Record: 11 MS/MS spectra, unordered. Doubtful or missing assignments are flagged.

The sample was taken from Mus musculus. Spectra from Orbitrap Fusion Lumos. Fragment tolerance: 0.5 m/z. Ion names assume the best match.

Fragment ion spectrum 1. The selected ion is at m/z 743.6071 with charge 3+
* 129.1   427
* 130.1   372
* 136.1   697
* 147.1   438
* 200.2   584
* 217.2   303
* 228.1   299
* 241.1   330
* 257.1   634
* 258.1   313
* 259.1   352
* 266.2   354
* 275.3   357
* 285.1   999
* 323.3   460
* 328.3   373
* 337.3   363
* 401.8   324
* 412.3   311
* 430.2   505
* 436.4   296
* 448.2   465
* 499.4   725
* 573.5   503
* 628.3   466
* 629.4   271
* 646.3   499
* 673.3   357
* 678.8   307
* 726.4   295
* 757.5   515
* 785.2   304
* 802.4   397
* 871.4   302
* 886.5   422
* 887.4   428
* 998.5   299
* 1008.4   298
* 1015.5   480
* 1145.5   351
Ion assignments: 147.1 y1; 275.3 y2; 412.3 y3; 499.4 y4; 628.3 y5; 757.5 y6; 886.5 y7; 1015.5 y8; 285.1 b2; 448.2 b3; 129.1 y1-H2O; 998.5 y8-NH3; 430.2 b3-H2O; 259.1 b4-H3PO4++; 257.1 a2; 136.1 immonium Y
Sequence: HFYS[Phospho]S[Phospho]SESEEEEESHKK 35%; or HFYS[Phospho]SS[Phospho]ESEEEEESHKK 25%; or HFYS[Phospho]SSES[Phospho]EEEEESHKK 25%; or HFYSS[Phospho]S[Phospho]ESEEEEESHKK 5%
Protein match: SH3-containing GRB2-like protein 3-interacting protein 1 (Sgip1, Q8VD37)

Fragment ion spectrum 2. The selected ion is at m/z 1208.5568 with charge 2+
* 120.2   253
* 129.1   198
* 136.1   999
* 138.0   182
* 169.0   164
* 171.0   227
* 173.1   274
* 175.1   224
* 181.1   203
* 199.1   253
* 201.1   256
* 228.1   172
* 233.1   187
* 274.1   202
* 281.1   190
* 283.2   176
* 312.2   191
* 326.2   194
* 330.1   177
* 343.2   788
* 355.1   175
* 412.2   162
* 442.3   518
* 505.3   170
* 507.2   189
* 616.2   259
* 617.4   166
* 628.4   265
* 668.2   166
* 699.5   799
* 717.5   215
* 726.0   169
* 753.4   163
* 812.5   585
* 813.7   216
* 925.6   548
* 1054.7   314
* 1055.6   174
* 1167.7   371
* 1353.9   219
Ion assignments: 175.1 y1; 343.2 y3; 442.3 y4; 628.4 y6; 699.5 y7; 812.5 y8; 925.6 y9; 1054.7 y10; 1167.7 y11; 1353.9 y13; 173.1 b2; 228.1 y2-H2O; 326.2 y3-NH3; 1055.6 y10 M+1
Sequence: TALPT[Phospho]S[Phospho]GSSTGELELLAGEVPAR 20%; or TALPTSGS[Phospho]S[Phospho]TGELELLAGEVPAR 15%; or TALPTSGS[Phospho]ST[Phospho]GELELLAGEVPAR 10%; or TALPTSGSS[Phospho]T[Phospho]GELELLAGEVPAR 10%

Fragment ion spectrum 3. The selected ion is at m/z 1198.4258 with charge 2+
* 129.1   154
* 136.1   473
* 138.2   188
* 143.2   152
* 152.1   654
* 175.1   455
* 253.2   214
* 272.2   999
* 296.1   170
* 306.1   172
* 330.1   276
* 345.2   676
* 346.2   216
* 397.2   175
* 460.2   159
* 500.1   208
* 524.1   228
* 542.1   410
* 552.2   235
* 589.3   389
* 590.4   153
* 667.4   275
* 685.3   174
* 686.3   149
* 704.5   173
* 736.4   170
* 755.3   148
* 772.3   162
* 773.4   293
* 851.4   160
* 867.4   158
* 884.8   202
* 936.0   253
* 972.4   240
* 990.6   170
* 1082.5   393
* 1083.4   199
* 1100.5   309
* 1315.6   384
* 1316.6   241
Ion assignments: 175.1 y1; 345.2 y3; 460.2 y4; 589.3 y5; 704.5 y6; 685.3 b6; 772.3 b7; 972.4 b9; 1100.5 b10; 773.4 y7-H3PO4; 552.2 b5-H2O; 667.4 b6-H2O; 867.4 b8-H2O; 1082.5 b10-H2O; 590.4 y5 M+1
Sequence: EDSTHDSLSQES[Phospho]ES[Phospho]DEDGIR 95%
Protein match: RNA polymerase II-associated protein 3 (Rpap3, Q9D706)

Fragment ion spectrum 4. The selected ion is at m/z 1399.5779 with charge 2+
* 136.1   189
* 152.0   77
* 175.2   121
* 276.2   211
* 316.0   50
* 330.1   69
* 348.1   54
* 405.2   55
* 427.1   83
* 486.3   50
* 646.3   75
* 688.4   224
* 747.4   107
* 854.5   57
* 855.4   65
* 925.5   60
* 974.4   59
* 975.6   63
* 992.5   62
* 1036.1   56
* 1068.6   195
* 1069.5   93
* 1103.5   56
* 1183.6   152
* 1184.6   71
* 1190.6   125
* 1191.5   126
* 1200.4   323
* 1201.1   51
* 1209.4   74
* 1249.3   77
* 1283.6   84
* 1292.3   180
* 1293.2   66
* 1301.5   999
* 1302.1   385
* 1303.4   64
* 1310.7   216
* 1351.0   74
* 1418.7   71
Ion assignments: none made
Sequence: no peptide assigned

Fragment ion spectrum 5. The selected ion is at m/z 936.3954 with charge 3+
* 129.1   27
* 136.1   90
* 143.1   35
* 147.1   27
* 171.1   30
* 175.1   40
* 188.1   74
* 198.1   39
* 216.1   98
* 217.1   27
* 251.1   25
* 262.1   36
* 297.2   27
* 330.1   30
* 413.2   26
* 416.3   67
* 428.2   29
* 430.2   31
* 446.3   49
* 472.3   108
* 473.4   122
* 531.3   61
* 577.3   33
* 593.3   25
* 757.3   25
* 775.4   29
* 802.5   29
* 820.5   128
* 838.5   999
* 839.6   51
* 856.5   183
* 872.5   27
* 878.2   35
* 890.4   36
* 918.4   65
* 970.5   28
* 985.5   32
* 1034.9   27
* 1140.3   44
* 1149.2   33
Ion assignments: none made
Sequence: unidentified

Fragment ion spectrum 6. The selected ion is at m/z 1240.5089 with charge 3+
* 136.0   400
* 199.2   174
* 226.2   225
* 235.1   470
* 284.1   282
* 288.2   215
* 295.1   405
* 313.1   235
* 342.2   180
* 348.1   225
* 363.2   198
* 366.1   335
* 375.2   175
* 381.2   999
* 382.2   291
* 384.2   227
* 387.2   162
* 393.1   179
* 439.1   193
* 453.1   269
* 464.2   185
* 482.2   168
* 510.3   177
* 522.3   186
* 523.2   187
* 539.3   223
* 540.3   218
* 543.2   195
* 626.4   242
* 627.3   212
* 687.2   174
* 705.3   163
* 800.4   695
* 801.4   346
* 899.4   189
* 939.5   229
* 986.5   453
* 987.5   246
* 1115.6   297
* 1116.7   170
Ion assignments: none made
Sequence: unidentified

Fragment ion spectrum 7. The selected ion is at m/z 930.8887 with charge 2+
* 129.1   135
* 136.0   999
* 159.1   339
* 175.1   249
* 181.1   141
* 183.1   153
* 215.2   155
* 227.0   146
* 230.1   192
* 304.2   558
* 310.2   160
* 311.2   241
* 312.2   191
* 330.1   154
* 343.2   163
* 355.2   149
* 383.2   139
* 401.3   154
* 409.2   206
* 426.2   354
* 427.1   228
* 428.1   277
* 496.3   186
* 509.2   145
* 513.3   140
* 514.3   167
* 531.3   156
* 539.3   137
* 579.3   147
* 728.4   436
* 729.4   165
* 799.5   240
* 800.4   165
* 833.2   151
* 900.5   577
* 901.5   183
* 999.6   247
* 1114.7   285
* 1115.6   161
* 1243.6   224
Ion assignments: 175.1 y1; 304.2 y2; 728.4 y6; 799.5 y7; 900.5 y8; 999.6 y9; 1114.7 y10; 1243.6 y11; 401.3 y3-H2O; 428.1 b3-H2O; 729.4 y6 M+1; 901.5 y8 M+1; 1115.6 y10 M+1
Sequence: S[Phospho]T[Phospho]PTAEDVTAPLVDER 45%; or ST[Phospho]PT[Phospho]AEDVTAPLVDER 35%; or S[Phospho]TPT[Phospho]AEDVTAPLVDER 15%
Protein match: Microtubule-associated protein tau (Mapt, P10637)

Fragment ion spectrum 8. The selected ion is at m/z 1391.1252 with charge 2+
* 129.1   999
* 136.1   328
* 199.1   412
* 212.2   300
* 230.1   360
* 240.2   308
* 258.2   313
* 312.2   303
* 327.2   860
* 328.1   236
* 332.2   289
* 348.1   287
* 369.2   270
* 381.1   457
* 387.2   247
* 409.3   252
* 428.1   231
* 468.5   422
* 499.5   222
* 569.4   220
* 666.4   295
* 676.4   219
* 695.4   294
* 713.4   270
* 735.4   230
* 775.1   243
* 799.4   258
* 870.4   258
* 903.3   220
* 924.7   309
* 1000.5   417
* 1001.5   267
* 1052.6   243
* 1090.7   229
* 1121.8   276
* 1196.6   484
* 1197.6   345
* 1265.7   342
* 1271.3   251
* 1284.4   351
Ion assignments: none made
Sequence: no peptide assigned

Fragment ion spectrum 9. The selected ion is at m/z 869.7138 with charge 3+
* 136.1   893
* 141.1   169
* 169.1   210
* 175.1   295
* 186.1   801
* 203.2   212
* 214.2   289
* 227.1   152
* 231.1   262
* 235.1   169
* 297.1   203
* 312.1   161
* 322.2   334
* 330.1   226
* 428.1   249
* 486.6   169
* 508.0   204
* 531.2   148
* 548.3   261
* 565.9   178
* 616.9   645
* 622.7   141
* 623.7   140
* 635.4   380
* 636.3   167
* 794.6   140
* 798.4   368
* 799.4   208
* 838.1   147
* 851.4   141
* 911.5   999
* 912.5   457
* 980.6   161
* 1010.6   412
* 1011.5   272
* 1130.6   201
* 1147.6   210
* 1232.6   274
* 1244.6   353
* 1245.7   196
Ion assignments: none made
Sequence: unidentified

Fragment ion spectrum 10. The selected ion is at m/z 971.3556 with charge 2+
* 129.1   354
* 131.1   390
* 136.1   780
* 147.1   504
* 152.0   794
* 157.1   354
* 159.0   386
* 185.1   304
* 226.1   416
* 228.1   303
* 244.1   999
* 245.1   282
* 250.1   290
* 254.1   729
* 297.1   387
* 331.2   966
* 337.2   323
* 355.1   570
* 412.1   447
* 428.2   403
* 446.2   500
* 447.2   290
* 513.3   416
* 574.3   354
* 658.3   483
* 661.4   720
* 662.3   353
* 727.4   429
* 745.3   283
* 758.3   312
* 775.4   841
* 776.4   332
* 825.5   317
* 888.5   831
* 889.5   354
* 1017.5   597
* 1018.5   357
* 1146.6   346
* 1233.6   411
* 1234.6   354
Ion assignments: 147.1 y1; 244.1 y2; 331.2 y3; 446.2 y4; 574.3 y5; 661.4 y6; 775.4 y7; 888.5 y8; 1017.5 y9; 1146.6 y10; 1233.6 y11; 159.0 b2; 129.1 y1-H2O; 226.1 y2-H2O; 228.1 b3-H3PO4; 131.1 a2; 662.3 y6 M+1; 776.4 y7 M+1; 889.5 y8 M+1; 1018.5 y9 M+1; 1234.6 y11 M+1
Sequence: SAS[Phospho]S[Phospho]DTSEELNSQDSPK 65%; or SAS[Phospho]SDT[Phospho]SEELNSQDSPK 10%; or SASS[Phospho]DT[Phospho]SEELNSQDSPK 5%
Protein match: Na(+)/H(+) exchange regulatory cofactor NHE-RF1 (Nherf1, P70441)

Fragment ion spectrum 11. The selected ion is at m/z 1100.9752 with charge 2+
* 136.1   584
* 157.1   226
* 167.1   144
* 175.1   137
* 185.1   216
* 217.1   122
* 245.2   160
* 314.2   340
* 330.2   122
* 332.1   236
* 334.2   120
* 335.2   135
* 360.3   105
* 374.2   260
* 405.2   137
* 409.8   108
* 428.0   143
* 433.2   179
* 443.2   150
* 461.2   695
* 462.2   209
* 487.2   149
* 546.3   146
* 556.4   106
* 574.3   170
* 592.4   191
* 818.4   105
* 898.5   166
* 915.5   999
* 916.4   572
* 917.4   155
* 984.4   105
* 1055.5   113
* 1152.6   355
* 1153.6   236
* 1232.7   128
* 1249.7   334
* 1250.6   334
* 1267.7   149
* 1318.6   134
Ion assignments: 175.1 y1; 360.3 y3; 592.4 y5; 818.4 y7; 915.5 y8; 1250.6 y11; 185.1 b2; 332.1 b3; 574.3 b5; 898.5 y8-NH3; 984.4 y9-H3PO4; 1055.5 y10-H3PO4; 1152.6 y11-H3PO4; 1249.7 y12-H3PO4; 167.1 b2-H2O; 314.2 b3-H2O; 556.4 b5-H2O; 433.2 a4; 546.3 a5; 157.1 a2 or y1-H2O; 443.2 b4-H2O or y4-H2O; 461.2 y4 or b4; 916.4 y8 M+1
Sequence: SPFEIIS[Phospho]PPAS[Phospho]PPEMTGQR 80%; or S[Phospho]PFEIISPPAS[Phospho]PPEMTGQR 10%; or S[Phospho]PFEIIS[Phospho]PPASPPEMTGQR 5%
Protein match: Microtubule-associated protein 1A (Map1a, Q9QYR6)